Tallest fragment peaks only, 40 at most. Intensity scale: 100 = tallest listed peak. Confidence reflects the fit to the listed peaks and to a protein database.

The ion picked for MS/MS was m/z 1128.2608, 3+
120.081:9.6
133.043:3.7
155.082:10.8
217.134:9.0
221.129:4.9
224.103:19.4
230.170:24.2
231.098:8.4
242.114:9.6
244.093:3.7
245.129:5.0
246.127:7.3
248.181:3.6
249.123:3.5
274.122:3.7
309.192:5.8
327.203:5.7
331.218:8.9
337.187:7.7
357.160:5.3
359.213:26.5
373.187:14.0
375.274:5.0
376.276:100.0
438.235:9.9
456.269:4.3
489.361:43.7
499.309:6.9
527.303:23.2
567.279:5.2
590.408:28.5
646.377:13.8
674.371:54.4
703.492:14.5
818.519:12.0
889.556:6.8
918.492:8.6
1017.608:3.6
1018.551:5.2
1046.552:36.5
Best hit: (tmt)-EPAFPFQPGSITEVC(cam)ITFDQADLTIK(tmt), probability 99%
Modifications: a TMT 6/10/11-plex tag on the N-terminus, carbamidomethylation on C15 and a TMT 6/10/11-plex tag on K26 | Intensity explained: 92% | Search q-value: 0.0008 | Precursor neutral mass: 3381.761 Da | Residues the ladder does not order: P5-F6, P8-D19
Fragment matches: imm(F) at 120.08, imm(C(cam)) at 133.04, internal PG at 155.08, internal FP-CO at 217.13, internal TF-CO at 221.13, internal PGS-H2O at 224.10, cleaved tag at 230.17, internal TE at 231.10, internal PGS at 242.11, internal DQ at 244.09, internal FP at 245.13, internal C(cam)I-CO at 246.13, internal TF at 249.12, internal C(cam)I at 274.12, a1+ at 331.22, b1+ at 359.21, internal PFQ at 373.19, y1+ at 376.28, b2+ at 456.27, y2+ at 489.36, a3+ at 499.31, b3+ at 527.30, y3+ at 590.41, a4+ at 646.38, b4+ at 674.37, y4+ at 703.49, y5+ at 818.52, y6+ at 889.56, b6+ at 918.49, y7+ at 1017.61, a7+ at 1018.55, b7+ at 1046.55

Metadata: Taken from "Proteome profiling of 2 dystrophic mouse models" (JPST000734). In terms of species, the sample is from Mus musculus. Sample conditions: strain: C57BL/6 background; material: tibialis anterior muscle; health: mixed: healthy and Duchenne muscular dystrophy models; multiplexed genotypes: wild type, mdx, mdx52 (3 mice each); fraction: IEF fraction 13. Enzyme: trypsin. Mass spectrometer: Q Exactive. Fragmentation method: HCD.